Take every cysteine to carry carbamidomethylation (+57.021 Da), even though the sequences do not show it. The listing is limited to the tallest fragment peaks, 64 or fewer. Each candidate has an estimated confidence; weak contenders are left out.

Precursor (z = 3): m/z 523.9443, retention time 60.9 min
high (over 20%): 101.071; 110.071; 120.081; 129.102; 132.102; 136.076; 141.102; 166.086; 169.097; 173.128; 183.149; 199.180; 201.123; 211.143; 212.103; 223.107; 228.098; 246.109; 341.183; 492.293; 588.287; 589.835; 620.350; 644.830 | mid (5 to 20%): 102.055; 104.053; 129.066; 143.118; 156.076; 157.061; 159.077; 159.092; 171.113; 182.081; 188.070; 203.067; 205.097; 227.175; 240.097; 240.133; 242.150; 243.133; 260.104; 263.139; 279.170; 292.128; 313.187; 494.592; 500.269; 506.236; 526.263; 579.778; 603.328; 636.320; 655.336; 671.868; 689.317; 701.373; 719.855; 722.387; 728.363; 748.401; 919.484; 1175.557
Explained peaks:
- 141.102: a2
- 169.097: b2
- 136.076: imm(Y)
- 110.071: imm(H)
- 101.071: imm(Q)
- 644.830: y11(2+)
- 132.102: y1
- 588.287: y10(2+)
- 500.269: y13(3+)
- 242.150: y2-H2O
- 102.055: imm(E)
- 701.373: y12(2+)
- 636.320: y11-NH3(2+)
- 243.133: y2-NH3
- 1175.557: y10
- 526.263: y4
- 579.778: y10-NH3(2+)
- 689.317: y5
Putative peptide: APIISAEKAYHEQL
Reliability: good
Mods: none; Explained intensity: 26%; Cleavages seen: 7 of 13; From protein: Tubulin alpha-8 chain (TUBA8, Q9NY65); Observed mass: 1568.811 Da; Order not fixed by the main ion series: S5-A9, H11-Q13

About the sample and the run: Species of origin: Homo sapiens. The proteins underwent chymotrypsin digestion. MS/MS on Q Exactive Plus, fragmentation by HCD.